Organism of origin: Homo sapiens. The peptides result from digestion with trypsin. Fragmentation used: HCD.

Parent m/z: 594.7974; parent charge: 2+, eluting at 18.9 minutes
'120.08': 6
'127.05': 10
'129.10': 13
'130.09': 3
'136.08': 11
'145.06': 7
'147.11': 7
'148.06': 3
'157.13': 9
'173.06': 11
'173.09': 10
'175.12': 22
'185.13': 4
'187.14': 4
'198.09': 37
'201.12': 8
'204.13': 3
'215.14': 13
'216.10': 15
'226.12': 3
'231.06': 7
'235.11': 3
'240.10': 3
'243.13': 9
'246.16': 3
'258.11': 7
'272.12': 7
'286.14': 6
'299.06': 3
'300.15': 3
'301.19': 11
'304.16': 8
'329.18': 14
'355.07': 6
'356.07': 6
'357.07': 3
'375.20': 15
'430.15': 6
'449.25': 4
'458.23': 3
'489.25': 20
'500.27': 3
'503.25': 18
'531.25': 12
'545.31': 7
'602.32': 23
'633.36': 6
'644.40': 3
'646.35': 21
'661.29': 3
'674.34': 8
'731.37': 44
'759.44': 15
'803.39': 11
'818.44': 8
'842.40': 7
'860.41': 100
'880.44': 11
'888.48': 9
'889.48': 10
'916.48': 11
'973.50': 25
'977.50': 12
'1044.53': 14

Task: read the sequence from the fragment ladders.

Since the precursor at m/z 594.7974 has charge 2+, its neutral mass is 1187.580 Da.

y ladder as read from the C-terminus, with water plus a proton (19.018) as the base:
y1 175.12: +156.10 = R
y2 304.16: +129.04 = E
y3 375.20: +71.04 = A
y4 503.25: +128.05 = Q
y5 602.32: +99.07 = V
y6 731.37: +129.05 = E
y7 860.41: +129.04 = E
y8 973.50: +113.09 = L/I
y9 1044.53: +71.03 = A
MH+ - last y ion: 144.06 = a gap (could be G + S, in either order)

b ladder (N-terminus first), start = proton (1.007):
b? 145.06: +144.05 = a gap (could be G + S, in either order)
b? 216.10: +71.04 = A
b? 329.18: +113.08 = L/I
b? 458.23: +129.05 = E

That gives [144.05 Da]ALEEVQAER; these steps do not settle the rest. Each L may be isoleucine.

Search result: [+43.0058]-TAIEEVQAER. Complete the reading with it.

[+43.0058]-T weighs 144.053, for the gap of 144.05.
Total: 1187.578 Da calculated, 1187.580 Da from the precursor.

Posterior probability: 99%
Fragment matches: 145.06 b1; 157.13 AI-28 internal; 175.12 y1; 185.13 AI internal; 198.09 b2-18; 215.14 IE-28 internal; 216.10 b2; 243.13 IE internal; 301.19 a3; 304.16 y2; 329.18 b3; 375.20 y3; 458.23 b4; 503.25 y4; 602.32 y5; 731.37 y6; 842.40 y7-18; 860.41 y7; 973.50 y8; 1044.53 y9